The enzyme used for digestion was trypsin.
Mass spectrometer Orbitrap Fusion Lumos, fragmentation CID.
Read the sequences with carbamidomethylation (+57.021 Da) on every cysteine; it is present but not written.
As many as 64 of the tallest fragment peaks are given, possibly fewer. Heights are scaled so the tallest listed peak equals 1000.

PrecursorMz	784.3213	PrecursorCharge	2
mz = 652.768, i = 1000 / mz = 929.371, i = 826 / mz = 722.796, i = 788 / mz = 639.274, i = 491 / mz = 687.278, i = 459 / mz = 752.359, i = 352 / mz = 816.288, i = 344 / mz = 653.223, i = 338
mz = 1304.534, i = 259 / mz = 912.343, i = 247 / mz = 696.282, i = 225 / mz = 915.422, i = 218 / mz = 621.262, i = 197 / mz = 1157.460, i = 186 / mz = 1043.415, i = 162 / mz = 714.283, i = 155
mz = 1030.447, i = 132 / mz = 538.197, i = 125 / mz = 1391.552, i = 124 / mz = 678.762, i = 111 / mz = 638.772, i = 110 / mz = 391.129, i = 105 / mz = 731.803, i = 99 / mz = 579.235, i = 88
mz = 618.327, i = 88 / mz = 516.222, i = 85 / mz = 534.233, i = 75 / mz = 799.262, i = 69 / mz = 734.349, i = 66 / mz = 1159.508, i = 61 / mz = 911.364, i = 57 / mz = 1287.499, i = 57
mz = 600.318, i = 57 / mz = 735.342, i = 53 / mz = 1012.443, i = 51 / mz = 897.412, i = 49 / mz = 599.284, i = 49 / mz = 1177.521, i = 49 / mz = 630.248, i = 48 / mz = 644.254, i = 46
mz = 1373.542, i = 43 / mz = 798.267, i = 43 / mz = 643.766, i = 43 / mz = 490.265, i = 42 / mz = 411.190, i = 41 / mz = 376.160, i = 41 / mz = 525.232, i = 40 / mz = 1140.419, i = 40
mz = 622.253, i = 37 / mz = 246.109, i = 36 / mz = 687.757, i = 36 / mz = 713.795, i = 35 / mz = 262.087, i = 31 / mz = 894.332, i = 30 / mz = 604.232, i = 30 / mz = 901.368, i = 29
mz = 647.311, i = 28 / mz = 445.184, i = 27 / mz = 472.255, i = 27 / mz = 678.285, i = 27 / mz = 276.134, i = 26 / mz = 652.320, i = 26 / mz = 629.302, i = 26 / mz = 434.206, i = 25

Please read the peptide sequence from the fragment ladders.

Neutral precursor mass: 1566.628 Da, from m/z 784.3213 at charge 2+.

Reading from the C-terminal end, the y series starts at water plus a proton (19.018):
y(n) 411.190: +392.172 = an open gap
y(n) 525.232: +114.042 = N
y(n) 639.274: +114.042 = N
y(n) 752.359: +113.085 = L/I
y(n) 915.422: +163.063 = Y
y(n) 1030.447: +115.025 = D
y(n) 1177.521: +147.074 = F
Gap between the last y ion and the whole peptide (MH+): 390.11 = an open gap

b ions: N-terminus first, starting mass one proton (1.007):
b2 262.087: +261.080 = a mass that would fit C(+57.02) + T, or M(+15.99) + N
b3 391.129: +129.042 = E
b4 538.197: +147.068 = F
b5 653.223: +115.026 = D
b6 816.288: +163.065 = Y
b7 929.371: +113.083 = L/I
b8 1043.415: +114.044 = N
b9 1157.460: +114.045 = N
b10 1304.534: +147.074 = F
b11 1391.552: +87.018 = S
Gap between the last b ion and the whole peptide (MH+, less water): 158.07 = a mass that would fit A + S, or G + T

What the steps support is [261.080]EFDYLNNFS[158.07]; they leave the rest open. L is written for L/I.

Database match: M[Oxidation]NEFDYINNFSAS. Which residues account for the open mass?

- M[Oxidation]N: calculated 261.078, observed 261.080
- AS: calculated 158.069, observed 158.07
Its calculated mass is 1566.630 Da, and the precursor gives 1566.628.

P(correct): 0.99
Assignments: y4 at 411.190, y5 at 525.232, y6 at 639.274, y7 at 752.359, y8 at 915.422, y9 at 1030.447, y10 at 1177.521, b2 at 262.087, b3 at 391.129, b4 at 538.197, b5 at 653.223, b6 at 816.288, b7 at 929.371, b8 at 1043.415, b9 at 1157.460, b10 at 1304.534, b11 at 1391.552, y3-H2O at 246.109, y6-H2O at 621.262, y6-NH3 at 622.253, y7-H2O at 734.349, y8-H2O at 897.412, y9-H2O at 1012.443, y10-H2O at 1159.508, b6-NH3 at 799.262, b7-H2O at 911.364, b7-NH3 at 912.343, b10-NH3 at 1287.499, b11-H2O at 1373.542, int NNF at 376.160